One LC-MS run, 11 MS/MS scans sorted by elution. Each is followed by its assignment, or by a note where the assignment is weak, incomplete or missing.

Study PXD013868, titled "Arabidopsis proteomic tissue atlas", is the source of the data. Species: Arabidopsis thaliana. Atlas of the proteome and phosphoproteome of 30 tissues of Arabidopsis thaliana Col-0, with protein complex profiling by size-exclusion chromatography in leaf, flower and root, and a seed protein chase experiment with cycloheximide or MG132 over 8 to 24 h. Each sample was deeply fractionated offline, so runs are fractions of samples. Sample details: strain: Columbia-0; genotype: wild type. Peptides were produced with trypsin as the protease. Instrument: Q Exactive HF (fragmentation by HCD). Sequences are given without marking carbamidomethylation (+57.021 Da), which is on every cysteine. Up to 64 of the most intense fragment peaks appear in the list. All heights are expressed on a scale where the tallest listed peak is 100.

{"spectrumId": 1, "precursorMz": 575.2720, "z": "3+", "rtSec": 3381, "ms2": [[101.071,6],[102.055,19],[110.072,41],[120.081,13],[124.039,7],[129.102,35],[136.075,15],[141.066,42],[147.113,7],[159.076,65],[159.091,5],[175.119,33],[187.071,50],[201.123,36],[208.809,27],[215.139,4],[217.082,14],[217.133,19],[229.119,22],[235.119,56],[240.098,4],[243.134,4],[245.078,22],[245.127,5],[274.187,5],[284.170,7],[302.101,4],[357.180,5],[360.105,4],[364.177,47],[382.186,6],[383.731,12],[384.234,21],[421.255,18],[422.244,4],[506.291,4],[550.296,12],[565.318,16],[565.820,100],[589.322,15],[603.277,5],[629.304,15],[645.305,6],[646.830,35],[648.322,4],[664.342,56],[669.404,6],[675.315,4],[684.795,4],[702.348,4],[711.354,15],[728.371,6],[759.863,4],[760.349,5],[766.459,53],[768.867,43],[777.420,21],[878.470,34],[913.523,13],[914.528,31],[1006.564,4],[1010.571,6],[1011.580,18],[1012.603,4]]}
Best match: GEDEDGNKTINEFVR picked at isotope +1 (0.99)
Bond coverage: 12 of 14
Peak annotations: 102.055 -> immonium E, 120.081 -> immonium F, 159.076 -> a2, 175.119 -> y1, 187.071 -> b2, 274.187 -> y2, 302.101 -> b3, 360.105 -> internal DED, 421.255 -> y3, 550.296 -> y4, 589.322 -> y10++, 646.830 -> y11++, 664.342 -> y5, 702.348 -> y12-H2O++, 711.354 -> y12++, 759.863 -> y13-H2O++, 760.349 -> y13-NH3++, 768.867 -> y13++, 777.420 -> y6, 878.470 -> y7, 1006.564 -> y8

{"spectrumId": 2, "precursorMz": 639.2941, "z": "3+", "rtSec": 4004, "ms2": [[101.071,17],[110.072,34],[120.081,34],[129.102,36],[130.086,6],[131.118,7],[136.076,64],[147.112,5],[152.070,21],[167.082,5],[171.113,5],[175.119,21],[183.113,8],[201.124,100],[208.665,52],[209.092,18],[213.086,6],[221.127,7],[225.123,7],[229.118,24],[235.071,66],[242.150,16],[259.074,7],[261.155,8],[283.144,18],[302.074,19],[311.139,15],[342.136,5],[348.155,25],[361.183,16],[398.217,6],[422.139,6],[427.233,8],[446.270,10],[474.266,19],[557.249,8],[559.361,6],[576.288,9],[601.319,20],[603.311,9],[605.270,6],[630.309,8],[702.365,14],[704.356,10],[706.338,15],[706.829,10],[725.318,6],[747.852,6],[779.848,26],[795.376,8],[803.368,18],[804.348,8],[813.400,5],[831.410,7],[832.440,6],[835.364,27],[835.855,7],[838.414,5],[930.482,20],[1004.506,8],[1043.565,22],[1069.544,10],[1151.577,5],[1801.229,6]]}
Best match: DLQM[+15.9949]MEFGDKTEIGER picked at isotope +1 (0.90); else DLQMM[+15.9949]EFGDKTEIGER picked at isotope +1 (0.10)
Bond coverage: 11 of 15
Peak annotations (best match): 101.071 -> immonium Q, 120.081 -> immonium F, 175.119 -> y1, 201.124 -> a2, 229.118 -> b2, 361.183 -> y3, 474.266 -> y4, 576.288 -> y10++, 603.311 -> y5, 704.356 -> y6, 706.338 -> y12++, 747.852 -> y13-CH4SO++, 779.848 -> y13++, 832.440 -> y7, 835.364 -> y14-NH3++, 1004.506 -> y9, 1151.577 -> y10

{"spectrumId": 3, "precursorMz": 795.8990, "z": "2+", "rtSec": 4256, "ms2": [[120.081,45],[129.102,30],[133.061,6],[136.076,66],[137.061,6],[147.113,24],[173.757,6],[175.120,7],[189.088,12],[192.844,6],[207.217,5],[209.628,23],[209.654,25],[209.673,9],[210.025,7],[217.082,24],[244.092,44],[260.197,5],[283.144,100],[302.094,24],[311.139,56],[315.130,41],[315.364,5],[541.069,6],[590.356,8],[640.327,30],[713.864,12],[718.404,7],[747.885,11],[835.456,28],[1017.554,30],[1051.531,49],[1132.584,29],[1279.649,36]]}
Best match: YFFDGEIQSDKIK picked at isotope +1 (0.99)
Bond coverage: 8 of 12
Peak annotations: 120.081 -> immonium F, 129.102 -> y1-H2O, 136.076 -> immonium Y, 147.113 -> y1, 260.197 -> y2, 283.144 -> a2, 311.139 -> b2, 590.356 -> y5, 640.327 -> y11++, 713.864 -> y12++, 718.404 -> y6, 1017.554 -> y9, 1132.584 -> y10, 1279.649 -> y11

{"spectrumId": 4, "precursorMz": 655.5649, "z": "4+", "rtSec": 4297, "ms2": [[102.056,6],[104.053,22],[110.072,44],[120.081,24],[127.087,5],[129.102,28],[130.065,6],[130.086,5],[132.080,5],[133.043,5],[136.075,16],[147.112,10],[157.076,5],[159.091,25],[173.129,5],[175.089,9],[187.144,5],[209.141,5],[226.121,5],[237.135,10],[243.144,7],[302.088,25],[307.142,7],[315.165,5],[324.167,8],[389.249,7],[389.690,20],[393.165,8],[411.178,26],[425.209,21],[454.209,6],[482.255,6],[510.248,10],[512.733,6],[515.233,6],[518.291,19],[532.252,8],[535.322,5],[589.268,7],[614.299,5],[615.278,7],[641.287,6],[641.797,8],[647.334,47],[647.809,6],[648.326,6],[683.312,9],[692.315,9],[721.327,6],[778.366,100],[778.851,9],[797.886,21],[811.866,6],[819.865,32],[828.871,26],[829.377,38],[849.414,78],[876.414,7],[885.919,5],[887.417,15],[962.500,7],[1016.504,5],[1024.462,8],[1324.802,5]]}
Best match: WSHVTFEHPATFDTLAMEENKK picked at isotope +1 (0.99)
Bond coverage: 11 of 21
Peak annotations: 102.056 -> immonium E, 104.053 -> immonium M, 110.072 -> immonium H, 120.081 -> immonium F, 129.102 -> y1-H2O, 130.086 -> y1-NH3, 147.112 -> y1, 159.091 -> immonium W, 209.141 -> internal HV-CO, 237.135 -> internal HV, 243.144 -> internal NK, 315.165 -> y5-H2O++, 324.167 -> y5++, 389.249 -> y3, 389.690 -> y6++, 393.165 -> b3-H2O, 411.178 -> b3, 425.209 -> y7++, 510.248 -> b4, 512.733 -> b8++, 518.291 -> y4, 614.299 -> b16+++, 647.334 -> y5, 778.366 -> y6, 797.886 -> y14++, 819.865 -> b14-H2O++, 828.871 -> b14++, 829.377 -> b14++ M+1, 849.414 -> y7, 876.414 -> b15-H2O++, 887.417 -> b7, 962.500 -> y8, 1024.462 -> b8

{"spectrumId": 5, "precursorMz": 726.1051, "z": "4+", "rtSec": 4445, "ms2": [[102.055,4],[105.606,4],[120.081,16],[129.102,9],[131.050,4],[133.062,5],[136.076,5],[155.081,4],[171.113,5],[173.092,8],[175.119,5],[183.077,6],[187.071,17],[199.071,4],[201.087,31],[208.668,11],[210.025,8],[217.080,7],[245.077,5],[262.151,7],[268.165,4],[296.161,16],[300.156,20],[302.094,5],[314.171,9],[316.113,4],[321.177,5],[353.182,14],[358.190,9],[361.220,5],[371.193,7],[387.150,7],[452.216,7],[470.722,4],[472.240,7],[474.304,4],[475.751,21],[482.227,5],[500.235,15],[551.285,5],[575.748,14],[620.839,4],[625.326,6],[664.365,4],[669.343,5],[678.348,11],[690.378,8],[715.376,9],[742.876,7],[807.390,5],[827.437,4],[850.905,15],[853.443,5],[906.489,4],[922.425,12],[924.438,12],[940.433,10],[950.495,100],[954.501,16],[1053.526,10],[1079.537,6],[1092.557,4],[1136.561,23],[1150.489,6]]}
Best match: ETAHETISAIFSEEN[+0.9840]GTKPAAPESINR picked at isotope +1 (0.85); else other (0.15)
Bond coverage: 10 of 26
Peak annotations: 102.055 -> a1, 120.081 -> immonium F, 175.119 -> y1, 358.190 -> y6++, 470.722 -> b9++, 620.839 -> y12++, 669.343 -> y13-H2O++, 678.348 -> y13++, 715.376 -> y6, 742.876 -> y14++, 807.390 -> y15++, 850.905 -> y16++, 922.425 -> b9-H2O, 924.438 -> y17++, 940.433 -> b9, 954.501 -> y9, 1053.526 -> b10

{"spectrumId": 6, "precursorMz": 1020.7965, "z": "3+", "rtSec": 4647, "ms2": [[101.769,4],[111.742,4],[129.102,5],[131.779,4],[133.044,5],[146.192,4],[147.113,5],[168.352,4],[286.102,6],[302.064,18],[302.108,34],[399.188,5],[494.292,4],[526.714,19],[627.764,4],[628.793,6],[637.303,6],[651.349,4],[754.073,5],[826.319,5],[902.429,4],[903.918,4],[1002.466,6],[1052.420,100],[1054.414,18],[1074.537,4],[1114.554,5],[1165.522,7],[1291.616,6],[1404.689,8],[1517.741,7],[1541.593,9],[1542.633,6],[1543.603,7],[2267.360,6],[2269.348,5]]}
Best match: TKIEDETGQSTTIISECIPECEMQMK picked at isotope +2 (0.90)
Bond coverage: 8 of 25
Peak annotations: 129.102 -> y1-H2O, 133.044 -> immonium C(cam), 147.113 -> y1, 526.714 -> y8++, 637.303 -> b12-H2O++, 826.319 -> y6, 1002.466 -> b9, 1052.420 -> y8, 1165.522 -> y9, 1291.616 -> b12, 1404.689 -> b13, 1517.741 -> b14, 1541.593 -> y12

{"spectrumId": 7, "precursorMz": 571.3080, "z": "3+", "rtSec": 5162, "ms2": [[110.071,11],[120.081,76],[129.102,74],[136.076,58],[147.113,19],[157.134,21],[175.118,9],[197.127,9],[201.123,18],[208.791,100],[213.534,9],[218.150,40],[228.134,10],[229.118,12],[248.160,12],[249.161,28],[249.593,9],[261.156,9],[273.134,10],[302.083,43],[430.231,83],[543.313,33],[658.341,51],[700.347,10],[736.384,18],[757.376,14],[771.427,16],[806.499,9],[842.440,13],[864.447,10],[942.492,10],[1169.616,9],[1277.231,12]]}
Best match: VKDGLEDLALDIPN[+0.9840]AK (0.90)
Bond coverage: 7 of 15
Peak annotations: 129.102 -> y1-H2O, 147.113 -> y1, 201.123 -> y2-NH3, 218.150 -> y2, 430.231 -> y4, 543.313 -> y5, 658.341 -> y6, 757.376 -> b7, 771.427 -> y7, 1169.616 -> b11

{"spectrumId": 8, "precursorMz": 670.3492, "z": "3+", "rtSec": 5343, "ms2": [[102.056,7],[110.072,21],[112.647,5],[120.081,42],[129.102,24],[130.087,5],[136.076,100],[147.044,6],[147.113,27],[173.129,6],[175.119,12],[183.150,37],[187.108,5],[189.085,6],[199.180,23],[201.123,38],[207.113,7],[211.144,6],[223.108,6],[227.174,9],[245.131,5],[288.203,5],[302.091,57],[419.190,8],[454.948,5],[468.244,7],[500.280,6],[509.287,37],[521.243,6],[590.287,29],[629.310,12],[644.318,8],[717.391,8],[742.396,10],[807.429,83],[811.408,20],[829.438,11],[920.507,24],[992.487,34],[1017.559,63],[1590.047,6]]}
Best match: KHSEFISYPISLW[+31.9898]IEK (0.40); else other (0.60)
Peak annotations: 102.056 -> immonium E, 110.072 -> immonium H, 120.081 -> immonium F, 129.102 -> y1-H2O, 130.087 -> y1-NH3, 136.076 -> immonium Y, 147.113 -> y1, 173.129 -> internal IS-CO, 183.150 -> internal PI-CO, 201.123 -> internal IS, 211.144 -> internal PI, 500.280 -> y8-H2O++, 509.287 -> y8++, 590.287 -> y4-NH3, 629.310 -> b5, 742.396 -> b6, 807.429 -> y6, 811.408 -> b7-H2O, 920.507 -> y7, 992.487 -> b8, 1017.559 -> y8

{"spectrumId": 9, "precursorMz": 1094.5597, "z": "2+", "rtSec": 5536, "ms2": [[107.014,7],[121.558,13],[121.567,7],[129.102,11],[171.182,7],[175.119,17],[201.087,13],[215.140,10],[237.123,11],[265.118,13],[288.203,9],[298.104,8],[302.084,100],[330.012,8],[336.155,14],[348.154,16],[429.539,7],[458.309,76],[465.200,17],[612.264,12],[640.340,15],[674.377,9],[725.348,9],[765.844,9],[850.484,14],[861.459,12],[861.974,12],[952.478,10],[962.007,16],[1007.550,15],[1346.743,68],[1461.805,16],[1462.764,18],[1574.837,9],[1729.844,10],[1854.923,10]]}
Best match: TYAEFIDPNKGLTYDGLLR picked at isotope +2 (0.98)
Bond coverage: 10 of 18
Peak annotations: 175.119 -> y1, 201.087 -> internal AE, 215.140 -> internal LT, 237.123 -> a2, 265.118 -> b2, 288.203 -> y2, 336.155 -> b3, 348.154 -> internal AEF, 458.309 -> y4, 465.200 -> b4, 612.264 -> b5, 725.348 -> b6, 861.459 -> y15++, 1007.550 -> y9, 1346.743 -> y12, 1574.837 -> y14

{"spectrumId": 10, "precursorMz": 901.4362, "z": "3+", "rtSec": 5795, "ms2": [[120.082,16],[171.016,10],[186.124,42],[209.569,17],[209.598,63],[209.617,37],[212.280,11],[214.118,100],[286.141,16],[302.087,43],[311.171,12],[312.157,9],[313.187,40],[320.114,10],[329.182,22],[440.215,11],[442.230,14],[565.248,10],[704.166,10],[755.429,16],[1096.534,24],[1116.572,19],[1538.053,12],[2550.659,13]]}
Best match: VNVEEAGEMTLTM[+15.9949]AHPLKCTPVTR picked at isotope +2 (0.20); else VNVEEAGEM[+15.9949]TLTMAHPLKCTPVTR picked at isotope +2 (0.15); else other (0.65)
Peak annotations (best match): 186.124 -> a2, 214.118 -> b2, 313.187 -> b3, 442.230 -> b4

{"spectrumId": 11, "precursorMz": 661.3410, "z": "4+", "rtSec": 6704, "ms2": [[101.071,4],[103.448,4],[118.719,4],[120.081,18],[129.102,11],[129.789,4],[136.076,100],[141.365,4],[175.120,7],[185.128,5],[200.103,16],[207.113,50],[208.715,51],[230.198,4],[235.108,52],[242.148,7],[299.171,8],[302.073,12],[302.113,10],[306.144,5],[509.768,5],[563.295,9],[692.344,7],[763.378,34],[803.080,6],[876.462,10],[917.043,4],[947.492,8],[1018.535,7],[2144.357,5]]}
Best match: YAAQVLQEKYEEAVAALAEMEKR picked at isotope +2 (0.90)
Bond coverage: 9 of 22
Peak annotations: 101.071 -> immonium Q, 136.076 -> immonium Y, 175.120 -> y1, 185.128 -> internal AL, 200.103 -> internal AQ, 207.113 -> a2, 235.108 -> b2, 299.171 -> internal AQV, 306.144 -> b3, 509.768 -> y9++, 563.295 -> y4, 692.344 -> y5, 763.378 -> y6, 876.462 -> y7, 947.492 -> y8, 1018.535 -> y9